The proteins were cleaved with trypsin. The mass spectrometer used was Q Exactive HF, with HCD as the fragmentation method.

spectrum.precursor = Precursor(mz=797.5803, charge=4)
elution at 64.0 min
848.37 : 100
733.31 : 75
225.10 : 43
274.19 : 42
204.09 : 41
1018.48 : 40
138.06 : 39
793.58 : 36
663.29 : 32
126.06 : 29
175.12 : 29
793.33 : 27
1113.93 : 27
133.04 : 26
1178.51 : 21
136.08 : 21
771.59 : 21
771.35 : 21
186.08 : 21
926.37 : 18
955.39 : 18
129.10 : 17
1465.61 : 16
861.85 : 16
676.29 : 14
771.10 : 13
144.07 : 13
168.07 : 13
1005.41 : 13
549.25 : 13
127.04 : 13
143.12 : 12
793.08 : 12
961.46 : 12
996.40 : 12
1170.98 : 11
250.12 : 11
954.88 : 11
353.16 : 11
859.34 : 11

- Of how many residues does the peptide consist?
  It has 27 residues.

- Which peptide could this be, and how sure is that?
  SHQTC[Carbamidomethyl]VNQHC[Carbamidomethyl]VNPC[Carbamidomethyl]EGTC[Carbamidomethyl]GINANC[Carbamidomethyl]DVR, almost certain

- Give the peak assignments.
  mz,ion
175.12,y1
274.19,y2
549.25,y4
663.29,y5
848.37,y7
961.46,y8
1018.48,y9
1178.51,y10
225.10,b2
353.16,b3
676.29,b11++
1465.61,b12
733.31,b12++
861.85,b14++
926.37,b15++
954.88,b16++
1005.41,b17++
1113.93,b19++
996.40,b17-H2O++
793.08,precursor-H2O++++
793.33,precursor-NH3++++
133.04,Imm-C(cam)
793.58,precursor-NH3++++ 13C
955.39,b16++ 13C

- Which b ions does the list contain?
  b2, b3, b11, b12, b14, b15, b16, b17 and b19.

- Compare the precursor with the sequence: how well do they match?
  The m/z should be 797.5799 in theory, so the error is +0.5 ppm.